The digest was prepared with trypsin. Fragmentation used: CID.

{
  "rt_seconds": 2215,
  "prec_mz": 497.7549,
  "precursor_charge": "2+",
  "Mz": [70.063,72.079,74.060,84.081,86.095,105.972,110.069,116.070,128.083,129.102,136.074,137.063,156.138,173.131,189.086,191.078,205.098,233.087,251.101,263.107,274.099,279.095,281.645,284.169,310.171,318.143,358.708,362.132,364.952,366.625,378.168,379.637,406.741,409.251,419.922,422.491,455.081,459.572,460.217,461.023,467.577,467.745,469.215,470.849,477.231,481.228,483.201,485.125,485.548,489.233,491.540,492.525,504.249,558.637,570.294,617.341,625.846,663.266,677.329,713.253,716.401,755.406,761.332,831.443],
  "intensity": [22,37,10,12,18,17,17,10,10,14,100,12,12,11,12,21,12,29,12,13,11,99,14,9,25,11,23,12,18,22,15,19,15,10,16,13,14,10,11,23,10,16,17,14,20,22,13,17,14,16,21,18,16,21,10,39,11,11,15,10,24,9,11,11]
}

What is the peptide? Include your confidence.
YDVLGHYK [0.95]

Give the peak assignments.
y2 at 310.171, y4 at 504.249, y5 at 617.341, y6 at 716.401, y6²⁺ at 358.708, y7 at 831.443, b2 at 279.095, b3 at 378.168, y1-H2O at 129.102, a2 at 251.101, precursor-NH3²⁺ at 489.233, imm. V at 72.079, imm. K-NH3 at 84.081, imm. L/I at 86.095, imm. H at 110.069, imm. Y at 136.074

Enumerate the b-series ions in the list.
b2 and b3.

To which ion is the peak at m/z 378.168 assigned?
The ion at m/z 378.168 is b3, corresponding to the first 3 residues (YDV), charge 1+.

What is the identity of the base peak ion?
That's imm. Y at m/z 136.074, in other words the immonium ion of tyrosine.